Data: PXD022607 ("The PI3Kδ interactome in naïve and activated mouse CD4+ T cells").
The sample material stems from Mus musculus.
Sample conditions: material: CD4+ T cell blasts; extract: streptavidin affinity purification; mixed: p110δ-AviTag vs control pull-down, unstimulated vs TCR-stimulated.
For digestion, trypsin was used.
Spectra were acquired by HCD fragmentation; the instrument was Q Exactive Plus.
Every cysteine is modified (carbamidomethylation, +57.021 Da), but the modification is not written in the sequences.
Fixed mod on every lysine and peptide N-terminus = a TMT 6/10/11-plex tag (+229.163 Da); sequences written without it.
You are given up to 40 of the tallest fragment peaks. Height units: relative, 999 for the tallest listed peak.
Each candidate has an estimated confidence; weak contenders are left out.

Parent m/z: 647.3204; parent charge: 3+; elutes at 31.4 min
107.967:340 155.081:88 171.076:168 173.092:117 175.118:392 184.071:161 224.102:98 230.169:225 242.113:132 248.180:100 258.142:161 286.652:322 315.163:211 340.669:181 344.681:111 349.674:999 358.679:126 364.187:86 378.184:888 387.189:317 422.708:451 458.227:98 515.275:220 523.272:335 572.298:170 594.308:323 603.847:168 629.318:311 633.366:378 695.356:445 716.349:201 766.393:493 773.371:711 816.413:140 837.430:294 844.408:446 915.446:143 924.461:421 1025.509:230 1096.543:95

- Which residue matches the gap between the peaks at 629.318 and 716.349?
  Gap 87.031: serine (S), residue mass 87.032.

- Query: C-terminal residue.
  The residue is arginine (R).

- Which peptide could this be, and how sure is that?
  GGGGGGGSGAATSAATAGGPHR
P(correct): 99%

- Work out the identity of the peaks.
  155.081: int. GP
173.092: int. AT
175.118: y1
230.169: whole tag
315.163: int. AATA
515.275: b5
523.272: y5
572.298: b6
594.308: y6
629.318: b7
695.356: y7
716.349: b8
766.393: y8
773.371: b9
816.413: a10
837.430: y9
844.408: b10
915.446: b11
924.461: y10
1025.509: y11
1096.543: y12